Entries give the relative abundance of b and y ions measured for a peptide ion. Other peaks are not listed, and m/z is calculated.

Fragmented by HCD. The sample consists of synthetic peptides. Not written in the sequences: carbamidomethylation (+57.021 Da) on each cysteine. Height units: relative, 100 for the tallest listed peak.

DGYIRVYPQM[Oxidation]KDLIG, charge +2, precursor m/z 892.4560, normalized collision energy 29
189.123 3 y(2)
336.119 6 b(3)
545.329 6 y(5)
605.304 9 b(5)
620.295 4 b(10) 2+
684.342 8 b(11) 2+
692.365 1 y(6)
704.373 15 b(6)
741.856 70 b(12) 2+
798.398 41 b(13) 2+
834.943 8 y(14) 2+
854.940 11 b(14) 2+
867.436 100 b(7)
917.476 9 y(8)
964.489 5 b(8)
1080.539 3 y(9)
1092.547 23 b(9)
1239.583 14 b(10)
1367.678 4 b(11)
1482.705 3 b(12)

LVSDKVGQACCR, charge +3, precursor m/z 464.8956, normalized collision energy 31
175.119 4 y(1)
213.160 20 b(2)
335.150 4 y(2)
489.734 34 y(8) 2+
495.180 12 y(3)
547.247 10 y(9) 2+
566.217 22 y(4)
590.763 93 y(10) 2+
640.298 24 y(11) 2+
694.276 10 y(5)
751.297 100 y(6)
850.366 43 y(7)
978.461 2 y(8)

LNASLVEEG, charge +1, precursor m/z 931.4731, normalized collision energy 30
205.082 14 y(2)
228.134 70 b(2)
299.171 61 b(3)
334.124 12 y(3)
386.203 100 b(4)
499.287 41 b(5)
598.356 38 b(6)
727.398 9 b(7)

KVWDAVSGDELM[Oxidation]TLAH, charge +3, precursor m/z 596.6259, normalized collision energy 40
156.077 100 y(1)
227.114 55 y(2)
228.171 4 b(2)
340.198 21 y(3)
351.186 4 y(6) 2+
414.250 11 b(3)
441.246 28 y(4)
473.221 4 y(8) 2+
529.277 20 b(4)
588.281 26 y(5)
600.314 36 b(5)
699.382 19 b(6)
701.365 9 y(6)
786.414 3 b(7)
830.408 3 y(7)
843.436 1 b(8)
958.463 9 b(9)
1002.456 1 y(9)
1087.505 7 b(10)
1089.488 3 y(10)

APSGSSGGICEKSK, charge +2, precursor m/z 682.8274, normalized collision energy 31
147.113 7 y(1)
169.097 17 b(2)
234.145 13 y(2)
256.129 9 b(3)
313.151 5 b(4)
362.240 7 y(3)
487.215 4 b(6)
555.266 11 y(11) 2+
598.782 28 y(12) 2+
647.309 100 y(13) 2+
651.313 12 y(5)
714.342 4 b(9)
821.419 8 y(7)
874.372 5 b(10)
878.440 17 y(8)
965.472 22 y(9)
1052.504 9 y(10)
1109.526 18 y(11)
1131.510 5 b(12)
1196.558 44 y(12)

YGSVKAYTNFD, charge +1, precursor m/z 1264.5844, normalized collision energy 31
221.092 11 b(2)
308.124 51 b(3)
395.156 5 y(3)
407.193 22 b(4)
496.204 5 y(4)
535.287 27 b(5)
606.325 100 b(6)
769.388 58 b(7)
858.399 32 y(7)
870.436 21 b(8)
957.468 7 y(8)
984.479 12 b(9)
1131.547 15 b(10)

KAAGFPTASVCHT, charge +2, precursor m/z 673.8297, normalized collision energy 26
120.066 7 y(1)
200.139 10 b(2)
257.124 34 y(2)
271.176 7 b(3)
328.198 6 b(4)
417.155 24 y(3)
436.700 12 y(8) 2+
475.266 66 b(5)
545.771 4 b(11) 2+
574.264 4 y(11) 2+
603.255 15 y(5)
614.301 42 b(12) 2+
673.367 100 b(7)
744.404 6 b(8)
775.340 6 y(7)
872.393 86 y(8)
930.504 14 b(10)
1019.461 6 y(9)
1076.483 18 y(10)
1090.535 36 b(11)
1147.520 19 y(11)
1218.557 13 y(12)